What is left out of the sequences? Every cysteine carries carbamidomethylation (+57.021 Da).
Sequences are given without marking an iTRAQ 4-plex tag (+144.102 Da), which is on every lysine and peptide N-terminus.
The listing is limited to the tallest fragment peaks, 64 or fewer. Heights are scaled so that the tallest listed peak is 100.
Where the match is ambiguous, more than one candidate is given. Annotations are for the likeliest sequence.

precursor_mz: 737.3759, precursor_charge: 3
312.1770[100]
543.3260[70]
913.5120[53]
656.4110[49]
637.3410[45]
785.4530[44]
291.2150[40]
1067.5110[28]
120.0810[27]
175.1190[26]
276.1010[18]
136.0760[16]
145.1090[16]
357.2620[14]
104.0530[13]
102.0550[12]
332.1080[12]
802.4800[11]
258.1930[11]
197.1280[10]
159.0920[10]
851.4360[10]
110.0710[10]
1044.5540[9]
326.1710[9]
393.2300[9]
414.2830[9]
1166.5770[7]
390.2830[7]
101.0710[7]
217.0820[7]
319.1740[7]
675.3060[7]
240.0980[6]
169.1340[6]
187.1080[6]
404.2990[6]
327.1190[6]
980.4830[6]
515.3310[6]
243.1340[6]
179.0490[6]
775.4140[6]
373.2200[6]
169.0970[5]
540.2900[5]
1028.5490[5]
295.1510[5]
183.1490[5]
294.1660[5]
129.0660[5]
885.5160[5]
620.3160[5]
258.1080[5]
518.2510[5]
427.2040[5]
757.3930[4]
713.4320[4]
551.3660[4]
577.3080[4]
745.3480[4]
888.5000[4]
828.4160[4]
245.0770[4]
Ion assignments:
175.1190  y1
312.1770  y2
427.2040  y3
540.2900  y4
637.3410  y5
319.1740  y5++
851.4360  y7
980.4830  y8
1067.5110  y9
1166.5770  y10
258.1930  b1
357.2620  b2
414.2830  b3
543.3260  b4
656.4110  b5
785.4530  b6
913.5120  b7
1044.5540  b8
294.1660  y2-H2O
295.1510  y2-NH3
620.3160  y5-NH3
515.3310  a4
885.5160  a7
169.0970  internal VS-H2O
169.1340  internal VP-CO
187.1080  internal VS
197.1280  internal VP
217.0820  internal SE
240.0980  internal EQ-H2O
243.1340  internal EL
245.0770  internal ED
258.1080  internal EQ
326.1710  internal PLD
332.1080  internal SED
101.0710  imm. Q
102.0550  imm. E
104.0530  imm. M
110.0710  imm. H
145.1090  cleaved tag
Possible sequences: {"IVGELEQMVSEDVPLDHR": "high"}
Modifications: only the fixed ones | Formula: C92[13C]3H156N25[15N]O32S | Calculated mass: 2209.1171 Da | Precursor error: -5.1 ppm | Matched intensity: 75% | Bond coverage: 16 of 17 | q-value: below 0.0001 | Source protein: Vigilin (Hdlbp, Q8VDJ3) | Protein positions: 1120-1137 | Organism: Mus musculus | Observed mass: 2209.106 Da | Stretches of unproven order: D12-V13

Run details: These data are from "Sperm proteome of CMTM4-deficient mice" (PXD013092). Derived from Mus musculus. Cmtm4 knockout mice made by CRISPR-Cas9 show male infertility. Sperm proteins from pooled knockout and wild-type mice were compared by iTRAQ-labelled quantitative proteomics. Sample conditions: material: sperm; itraq mix: Cmtm4 knockout and wild type. Digestion was done with trypsin. Instrument of acquisition: Q Exactive.